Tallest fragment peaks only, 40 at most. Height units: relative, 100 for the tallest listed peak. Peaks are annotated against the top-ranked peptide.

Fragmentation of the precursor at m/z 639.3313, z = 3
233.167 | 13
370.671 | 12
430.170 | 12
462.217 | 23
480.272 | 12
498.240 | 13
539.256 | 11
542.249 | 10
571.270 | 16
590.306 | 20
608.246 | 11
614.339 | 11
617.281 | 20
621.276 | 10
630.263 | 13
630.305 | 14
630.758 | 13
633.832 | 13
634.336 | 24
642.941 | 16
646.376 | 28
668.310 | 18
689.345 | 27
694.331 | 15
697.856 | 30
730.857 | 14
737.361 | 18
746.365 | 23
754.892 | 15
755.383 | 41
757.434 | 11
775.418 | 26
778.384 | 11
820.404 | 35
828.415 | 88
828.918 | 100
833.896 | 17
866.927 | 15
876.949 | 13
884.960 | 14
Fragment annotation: 646.376 y5, 775.418 y6, 480.272 y8^2, 633.832 y11^2, 697.856 y12^2, 754.892 y13^2, 828.415 y14^2, 884.960 y15^2, 590.306 y15^3, 746.365 y13-NH3^2, 689.345 b6-H2O, 233.167 a2, 828.918 y14^2 isotope
Possible peptides:
1) FLFNQGSYALELKEEK [99%]
PTMs: none
Molecular formula: C89H134N20O27
Matched intensity: 48%
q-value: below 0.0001
Order not fixed by the main ion series: G6-Y8, A9-L10, L12-K16

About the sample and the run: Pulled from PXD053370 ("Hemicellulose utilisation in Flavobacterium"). This sample is of Flavobacterium sp. F52 origin. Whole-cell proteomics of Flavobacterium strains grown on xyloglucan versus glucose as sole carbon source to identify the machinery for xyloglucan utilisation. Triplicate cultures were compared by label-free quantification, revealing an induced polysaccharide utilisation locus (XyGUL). Sample details: strain: DSM2064 (UW101); material: whole cells; medium: minimal A medium with xyloglucan. Proteins were cut into peptides with trypsin. Data acquired on Orbitrap Fusion.